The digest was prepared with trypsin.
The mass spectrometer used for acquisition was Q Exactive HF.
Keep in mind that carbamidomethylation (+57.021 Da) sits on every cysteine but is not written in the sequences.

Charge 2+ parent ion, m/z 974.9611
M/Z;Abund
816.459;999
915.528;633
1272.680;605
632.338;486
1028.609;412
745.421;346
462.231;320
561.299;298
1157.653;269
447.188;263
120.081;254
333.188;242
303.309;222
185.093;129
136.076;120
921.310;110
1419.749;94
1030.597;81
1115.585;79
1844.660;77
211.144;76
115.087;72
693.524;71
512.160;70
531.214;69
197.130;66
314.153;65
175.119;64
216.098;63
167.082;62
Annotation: 816.459 (y8) | 915.528 (y9) | 1272.680 (y12) | 632.338 (y6) | 1028.609 (y10) | 745.421 (y7) | 462.231 (y4) | 561.299 (y5) | 1157.653 (y11) | 447.188 (internal-DPSF) | 120.081 (Imm-F) | 333.188 (y3) | 185.093 (internal-PS) | 921.310 (b8) | 1419.749 (y13) | 512.160 (b5-H2O) | 175.119 (y1) | 167.082 (internal-PS-H2O)
Leading candidate: DDDPSFDELVALAVETGR
Reliability: very high
Monoisotopic mass: 1947.9062 Da
Mass error: +0.8 ppm
Explained intensity: 84%
Bond coverage: 12 of 17
Measured neutral mass: 1947.908 Da
Order not fixed by the main ion series: D1-S5, T16-G17